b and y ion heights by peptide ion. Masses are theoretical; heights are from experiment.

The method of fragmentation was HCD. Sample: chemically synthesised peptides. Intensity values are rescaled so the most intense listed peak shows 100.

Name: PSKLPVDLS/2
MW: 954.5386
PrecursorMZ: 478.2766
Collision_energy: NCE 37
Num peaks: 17
106.05 23 y1
185.09 16 b2
219.13 28 y2
262.17 10 b5^2
311.70 9 b6^2
313.19 52 b3
334.16 3 y3
369.21 44 b7^2
425.76 3 b8^2
426.27 100 b4
530.28 25 y5
622.39 21 b6
643.37 4 y6
737.42 28 b7
771.46 4 y7
850.50 1 b8
858.49 6 y8

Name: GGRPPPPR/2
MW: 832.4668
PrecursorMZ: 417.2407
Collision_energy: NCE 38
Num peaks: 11
115.05 12 b2
175.12 39 y1
233.13 65 b5^2
233.64 18 y4^2
271.15 66 b3
281.66 16 b6^2
282.17 24 y5^2
368.20 17 b4
369.22 26 y3
466.28 46 y4
563.33 100 y5

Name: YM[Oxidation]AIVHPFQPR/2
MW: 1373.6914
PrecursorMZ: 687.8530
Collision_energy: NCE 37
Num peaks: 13
175.12 13 y1
272.17 11 y2
311.11 37 b2
366.18 2 b6^2
382.14 41 b3
391.21 10 y6^2
495.23 4 b4
547.30 4 y4
644.35 100 y5
781.41 64 y6
880.48 47 y7
993.56 12 y8
1064.60 33 y9

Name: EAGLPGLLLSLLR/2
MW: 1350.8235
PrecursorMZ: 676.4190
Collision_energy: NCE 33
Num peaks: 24
175.12 8 y1
201.09 10 b2
258.11 67 b3
288.20 3 y2
357.75 1 y6^2
371.19 6 b4
401.29 3 y3
414.29 1 y7^2
468.25 1 b5
488.32 13 y4
491.33 31 y9^2
525.27 1 b6
547.87 1 y10^2
601.40 14 y5
638.35 1 b7
714.49 13 y6
751.43 1 b8
827.57 4 y7
864.52 1 b9
884.59 10 y8
981.65 100 y9
1094.73 1 y10
1151.75 3 y11
1222.79 1 y12

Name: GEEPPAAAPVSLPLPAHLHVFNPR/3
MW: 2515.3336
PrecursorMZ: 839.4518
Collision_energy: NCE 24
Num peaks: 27
175.12 4 y1
187.07 20 b2
272.17 3 y2
316.11 9 b3
386.21 3 y3
413.17 4 b4
533.28 3 y4
581.26 10 b6
594.33 9 y10^2
632.35 4 y5
652.29 23 b7
699.39 14 y12^2
723.33 30 b8
755.94 4 y13^2
769.41 7 y6
799.45 6 y14^2
848.99 5 y15^2
882.49 4 y7
897.51 100 y16^2
933.03 47 y17^2
968.55 26 y18^2
1004.07 6 y19^2
1006.48 2 b11
1052.59 51 y20^2
1101.12 30 y21^2
1187.64 8 y10
1397.78 8 y12